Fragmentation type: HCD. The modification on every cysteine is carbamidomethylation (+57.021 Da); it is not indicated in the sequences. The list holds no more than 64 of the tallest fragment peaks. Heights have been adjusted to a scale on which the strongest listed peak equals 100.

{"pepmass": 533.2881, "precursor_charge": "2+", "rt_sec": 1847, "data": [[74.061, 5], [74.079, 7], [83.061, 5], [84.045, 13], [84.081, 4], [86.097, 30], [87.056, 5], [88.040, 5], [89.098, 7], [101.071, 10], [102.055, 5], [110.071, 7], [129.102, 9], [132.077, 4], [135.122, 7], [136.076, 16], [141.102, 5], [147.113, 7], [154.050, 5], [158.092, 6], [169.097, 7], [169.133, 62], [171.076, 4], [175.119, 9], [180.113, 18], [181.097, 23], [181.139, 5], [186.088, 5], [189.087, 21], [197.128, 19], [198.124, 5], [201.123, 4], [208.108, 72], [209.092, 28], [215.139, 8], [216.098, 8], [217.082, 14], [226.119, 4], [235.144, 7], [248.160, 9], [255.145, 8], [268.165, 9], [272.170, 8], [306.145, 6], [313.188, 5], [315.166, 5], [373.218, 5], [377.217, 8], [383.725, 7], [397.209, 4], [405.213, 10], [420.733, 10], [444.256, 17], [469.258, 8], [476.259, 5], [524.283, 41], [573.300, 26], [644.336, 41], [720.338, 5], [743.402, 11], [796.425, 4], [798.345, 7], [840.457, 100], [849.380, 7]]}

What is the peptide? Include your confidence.
1. QPPVAEATPR, 99%

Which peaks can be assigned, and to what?
mz,ion
840.457,y8
208.108,b2-H2O
169.133,internal PV-CO
644.336,y6
524.283,precursor-H2O++
209.092,b2-NH3
573.300,y5
197.128,internal PV
444.256,y4
84.045,immonium E-H2O
743.402,y7
101.071,a1
405.213,b4-NH3
420.733,y8++
175.119,y1
268.165,internal PVA
272.170,y2
469.258,y9++
255.145,y2-NH3
306.145,b3-NH3
158.092,y1-NH3
102.055,immonium E
373.218,y3
198.124,a2
74.061,immonium T
397.209,internal PVAE
226.119,b2

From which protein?
Septin-9 (SEPTIN9, Q9UHD8), residues 228 to 237.

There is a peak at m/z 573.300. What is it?
At m/z 573.300 the ion is y5, which denotes the last 5 residues (EATPR), charge 1+.

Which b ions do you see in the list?
b2.